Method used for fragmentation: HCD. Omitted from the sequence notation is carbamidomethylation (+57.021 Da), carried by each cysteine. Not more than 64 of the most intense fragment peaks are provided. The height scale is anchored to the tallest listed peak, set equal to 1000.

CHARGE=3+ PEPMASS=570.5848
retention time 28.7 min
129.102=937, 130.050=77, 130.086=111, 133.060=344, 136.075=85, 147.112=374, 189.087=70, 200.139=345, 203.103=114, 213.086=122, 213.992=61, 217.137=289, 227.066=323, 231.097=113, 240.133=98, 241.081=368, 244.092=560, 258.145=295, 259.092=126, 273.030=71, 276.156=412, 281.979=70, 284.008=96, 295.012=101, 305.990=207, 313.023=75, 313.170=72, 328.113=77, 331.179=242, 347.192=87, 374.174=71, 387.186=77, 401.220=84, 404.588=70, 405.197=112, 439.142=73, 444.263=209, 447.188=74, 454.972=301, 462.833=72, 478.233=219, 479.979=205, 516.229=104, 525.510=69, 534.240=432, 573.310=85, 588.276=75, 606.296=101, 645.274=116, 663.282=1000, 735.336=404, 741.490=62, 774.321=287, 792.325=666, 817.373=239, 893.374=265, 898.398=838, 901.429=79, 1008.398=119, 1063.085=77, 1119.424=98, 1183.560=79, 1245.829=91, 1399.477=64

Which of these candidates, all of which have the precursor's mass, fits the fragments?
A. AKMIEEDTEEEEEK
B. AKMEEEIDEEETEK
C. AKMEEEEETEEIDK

A, namely AKMIEEDTEEEEEK. Matched b and y ions by option: 15 for A, 4 for B and 3 for C.

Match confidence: 99%
Interpreted peaks:
129.102 y1-18
130.086 y1-17
147.112 y1
200.139 b2
203.103 y3(2+)
213.086 int(TE-18)
231.097 int(TE)
241.081 int(EE-18)
258.145 y2-18
259.092 int(EE)
276.156 y2
313.170 b3-18
331.179 b3
374.174 int(MIE)
387.186 y3-18
405.197 y3
444.263 b4
447.188 y7(2+)
516.229 y4-18
534.240 y4
573.310 b5
645.274 y5-18
663.282 y5
774.321 y6-18
792.325 y6
817.373 b7
893.374 y7
1008.398 y8
1119.424 y9-18